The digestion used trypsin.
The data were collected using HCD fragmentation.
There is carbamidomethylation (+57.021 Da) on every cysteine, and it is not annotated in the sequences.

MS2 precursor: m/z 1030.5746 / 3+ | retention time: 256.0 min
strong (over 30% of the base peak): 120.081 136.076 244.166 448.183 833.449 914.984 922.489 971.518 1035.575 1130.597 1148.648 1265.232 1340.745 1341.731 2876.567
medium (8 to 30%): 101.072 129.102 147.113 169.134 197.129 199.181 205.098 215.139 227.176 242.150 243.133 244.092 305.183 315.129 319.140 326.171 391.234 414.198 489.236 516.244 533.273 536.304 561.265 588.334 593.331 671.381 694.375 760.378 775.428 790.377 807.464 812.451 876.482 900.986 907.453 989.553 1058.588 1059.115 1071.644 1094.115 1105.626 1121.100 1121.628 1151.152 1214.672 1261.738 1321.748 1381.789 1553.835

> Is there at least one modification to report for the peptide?
No, there is none to report.

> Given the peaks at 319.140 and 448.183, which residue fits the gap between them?
Gap: 129.043 | Match: glutamate (E) | Residue mass: 129.043

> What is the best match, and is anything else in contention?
{"FGNEITQLARPLPVEYLIIDITTTFPK": 0.99}

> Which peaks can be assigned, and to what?
* 147.113 = y1
* 244.166 = y2
* 391.234 = y3
* 593.331 = y5
* 694.375 = y6
* 807.464 = y7
* 922.489 = y8
* 1035.575 = y9
* 1148.648 = y10
* 1261.738 = y11
* 1553.835 = y13
* 1058.588 = y18^2
* 1094.115 = y19^2
* 1265.232 = y22^2
* 1321.748 = y23^2
* 205.098 = b2
* 319.140 = b3
* 448.183 = b4
* 561.265 = b5
* 790.377 = b7
* 1130.597 = b10
* 1340.745 = b12
* 833.449 = b15^2
* 914.984 = b16^2
* 971.518 = b17^2
* 129.102 = y1-H2O
* 1341.731 = b24-NH3^2
* 533.273 = a5
* 169.134 = int(PV-CO)
* 197.129 = int(PV)
* 199.181 = int(LI-CO)
* 215.139 = int(IT)
* 227.176 = int(LI)
* 242.150 = int(QL)
* 243.133 = int(EI)
* 244.092 = int(NE)
* 326.171 = int(PVE)
* 414.198 = int(GNEI)
* 489.236 = int(PVEY)
* 536.304 = int(PLPVE)
* 101.072 = Q immonium
* 120.081 = F immonium
* 136.076 = Y immonium

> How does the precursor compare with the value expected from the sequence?
m/z calculated: 1030.5689. Resulting error: +5.5 ppm.

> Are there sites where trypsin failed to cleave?
Zero missed sites.

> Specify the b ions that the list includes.
b2, b3, b4, b5, b7, b10, b12, b15, b16 and b17.

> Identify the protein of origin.
Nuclear protein localization protein 4 homolog (NPLOC4, Q8TAT6), residues 432 to 458.